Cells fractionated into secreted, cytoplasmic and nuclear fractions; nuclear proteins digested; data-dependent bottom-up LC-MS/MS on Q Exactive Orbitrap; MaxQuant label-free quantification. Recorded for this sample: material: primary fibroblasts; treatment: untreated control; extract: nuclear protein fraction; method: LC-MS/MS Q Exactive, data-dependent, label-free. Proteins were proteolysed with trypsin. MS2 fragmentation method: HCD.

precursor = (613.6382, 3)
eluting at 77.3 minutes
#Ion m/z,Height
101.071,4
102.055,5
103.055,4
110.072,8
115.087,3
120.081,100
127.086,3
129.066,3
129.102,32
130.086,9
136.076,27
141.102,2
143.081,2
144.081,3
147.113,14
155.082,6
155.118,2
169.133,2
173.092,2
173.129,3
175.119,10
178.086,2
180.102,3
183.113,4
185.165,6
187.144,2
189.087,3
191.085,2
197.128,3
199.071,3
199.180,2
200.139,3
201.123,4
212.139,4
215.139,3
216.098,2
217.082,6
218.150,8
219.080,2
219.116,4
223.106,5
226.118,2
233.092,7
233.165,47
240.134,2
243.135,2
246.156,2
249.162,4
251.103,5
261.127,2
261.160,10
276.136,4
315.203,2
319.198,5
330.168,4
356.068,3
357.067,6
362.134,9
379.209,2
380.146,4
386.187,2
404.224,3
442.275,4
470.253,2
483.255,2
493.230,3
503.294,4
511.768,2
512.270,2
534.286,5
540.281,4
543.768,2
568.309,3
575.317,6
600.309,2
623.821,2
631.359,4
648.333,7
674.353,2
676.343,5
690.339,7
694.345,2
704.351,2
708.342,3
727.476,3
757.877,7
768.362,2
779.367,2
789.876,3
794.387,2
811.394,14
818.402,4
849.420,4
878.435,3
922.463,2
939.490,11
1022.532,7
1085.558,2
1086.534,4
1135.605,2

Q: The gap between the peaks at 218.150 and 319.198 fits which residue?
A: The distance between the peaks is 101.048, which fits the residue mass of threonine (T), 101.048.

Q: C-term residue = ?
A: Lysine, symbol K.

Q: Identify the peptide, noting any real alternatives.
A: FLYSELM[+15.9949]KYNSQTAK
Assignment confidence: 0.99
Lower-ranked matches: none close

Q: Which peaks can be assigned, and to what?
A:
101.071,imm. Q
102.055,imm. E
120.081,imm. F
129.102,y1-H2O
130.086,y1-NH3
136.076,imm. Y
147.113,y1
155.082,int(TA-H2O)
173.092,int(TA)
189.087,int(SE-CO)
199.071,int(SE-H2O)
200.139,y2-H2O
201.123,y2-NH3
215.139,int(EL-CO)
216.098,int(SQ)
217.082,int(SE)
218.150,y2
223.106,int(YS-CO)
233.092,int(YS-H2O)
233.165,a2
243.135,int(EL)
251.103,int(YS)
261.127,int(LM[+15.9949])
261.160,b2
276.136,int(M[+15.9949]K)
319.198,y3
330.168,int(SEL)
362.134,int(YSE-H2O)
380.146,int(YSE)
470.253,y8^2
493.230,int(LYSE)
511.768,y9-CH4SO^2
512.270,y9-CH4SO^2 isotope
534.286,y5
543.768,y9^2
568.309,y10-CH4SO^2
600.309,y10^2
648.333,y6
676.343,y12-CH4SO^2
708.342,y12^2
757.877,y13-CH4SO^2
789.876,y13^2
811.394,y7
922.463,y8-NH3
939.490,y8
1022.532,y9-CH4SO
1086.534,y9
1135.605,y10-CH4SO

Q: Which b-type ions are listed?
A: b2.